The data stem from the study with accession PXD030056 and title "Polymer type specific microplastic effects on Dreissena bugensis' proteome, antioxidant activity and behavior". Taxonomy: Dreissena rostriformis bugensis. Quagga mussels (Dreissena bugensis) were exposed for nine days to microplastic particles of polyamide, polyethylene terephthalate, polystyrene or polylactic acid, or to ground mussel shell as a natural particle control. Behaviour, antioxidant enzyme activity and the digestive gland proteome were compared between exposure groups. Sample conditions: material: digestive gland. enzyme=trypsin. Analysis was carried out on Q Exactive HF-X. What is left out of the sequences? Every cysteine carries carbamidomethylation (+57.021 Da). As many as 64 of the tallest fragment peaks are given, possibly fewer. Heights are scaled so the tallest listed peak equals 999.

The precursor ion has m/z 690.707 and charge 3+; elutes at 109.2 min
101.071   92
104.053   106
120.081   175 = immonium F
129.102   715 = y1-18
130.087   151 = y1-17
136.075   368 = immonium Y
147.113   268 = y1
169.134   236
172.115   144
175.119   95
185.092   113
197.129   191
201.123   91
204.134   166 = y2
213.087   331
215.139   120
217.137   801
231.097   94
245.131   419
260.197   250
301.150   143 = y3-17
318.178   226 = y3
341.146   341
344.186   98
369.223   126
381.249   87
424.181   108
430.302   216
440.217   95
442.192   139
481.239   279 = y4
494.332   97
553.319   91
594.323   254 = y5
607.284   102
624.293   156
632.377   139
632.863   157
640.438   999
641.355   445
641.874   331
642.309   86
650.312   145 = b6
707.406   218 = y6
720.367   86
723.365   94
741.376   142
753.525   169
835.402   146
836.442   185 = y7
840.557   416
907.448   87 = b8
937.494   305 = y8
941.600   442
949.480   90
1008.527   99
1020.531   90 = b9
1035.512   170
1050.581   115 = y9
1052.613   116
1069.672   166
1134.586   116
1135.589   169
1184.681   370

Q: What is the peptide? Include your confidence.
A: KSATFDKELLTEILYNGK
ID confidence: 99%